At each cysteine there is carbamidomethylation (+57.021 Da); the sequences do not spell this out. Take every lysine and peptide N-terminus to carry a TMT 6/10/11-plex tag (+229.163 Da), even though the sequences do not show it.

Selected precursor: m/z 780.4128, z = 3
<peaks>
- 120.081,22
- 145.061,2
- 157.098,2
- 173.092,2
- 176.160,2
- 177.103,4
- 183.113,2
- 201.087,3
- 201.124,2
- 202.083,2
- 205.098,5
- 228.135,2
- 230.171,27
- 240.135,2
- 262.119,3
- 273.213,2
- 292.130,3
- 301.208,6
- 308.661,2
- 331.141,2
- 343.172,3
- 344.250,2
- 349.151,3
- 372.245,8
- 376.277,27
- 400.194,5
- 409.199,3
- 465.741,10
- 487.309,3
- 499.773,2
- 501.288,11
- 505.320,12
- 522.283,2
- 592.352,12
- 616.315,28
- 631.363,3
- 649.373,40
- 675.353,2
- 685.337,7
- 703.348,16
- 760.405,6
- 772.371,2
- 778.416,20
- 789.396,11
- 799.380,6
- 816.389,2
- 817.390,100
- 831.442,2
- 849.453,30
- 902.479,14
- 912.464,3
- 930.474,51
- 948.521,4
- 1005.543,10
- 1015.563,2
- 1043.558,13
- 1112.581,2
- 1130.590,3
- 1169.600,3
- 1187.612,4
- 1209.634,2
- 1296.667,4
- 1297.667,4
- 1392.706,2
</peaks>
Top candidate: AAEDSNLISGFGVAEGSEK (confidence 0.99)
Mods: only the fixed ones
Elemental formula: C95[13C]8H165N23[15N]2O36
Matched intensity: 93%
Explained peaks: 376.277 (y(1)+); 505.320 (y(2)+); 592.352 (y(3)+); 649.373 (y(4)+); 778.416 (y(5)+); 849.453 (y(6)+); 948.521 (y(7)+); 1005.543 (y(8)+); 1209.634 (y(10)+); 1296.667 (y(11)+); 301.208 (b(1)+); 372.245 (b(2)+); 501.288 (b(3)+); 616.315 (b(4)+); 703.348 (b(5)+); 817.390 (b(6)+); 930.474 (b(7)+); 1043.558 (b(8)+); 1130.590 (b(9)+); 1187.612 (b(10)+); 487.309 (y(2)-H2O+); 631.363 (y(4)-H2O+); 760.405 (y(5)-H2O+); 831.442 (y(6)-H2O+); 685.337 (b(5)-H2O+); 799.380 (b(6)-H2O+); 912.464 (b(7)-H2O+); 1112.581 (b(9)-H2O+); 1169.600 (b(10)-H2O+); 273.213 (a(1)+); 344.250 (a(2)+); 675.353 (a(5)+); 789.396 (a(6)+); 902.479 (a(7)+); 1015.563 (a(8)+); 145.061 (internal-SG); 157.098 (internal-GV); 173.092 (internal-AE-CO); 177.103 (internal-GF-CO); 183.113 (internal-IS-H2O); 201.087 (internal-AE); 201.124 (internal-IS); 202.083 (internal-SN); 205.098 (internal-GF); 228.135 (internal-NL); 262.119 (internal-GFG); 292.130 (internal-SGF); 349.151 (internal-SGFG); 120.081 (imm(F)); 230.171 (tag ion); 1297.667 (y(11)+ isotope)

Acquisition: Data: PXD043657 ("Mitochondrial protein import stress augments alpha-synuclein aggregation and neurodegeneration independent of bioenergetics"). This one is from Mus musculus. Recorded for this sample: material: spinal cord, Triton X-100 insoluble fraction; extract: 0.5% Triton X-100 insoluble fraction. Protease used: trypsin. Tandem mass spectra were obtained on Orbitrap Fusion Lumos.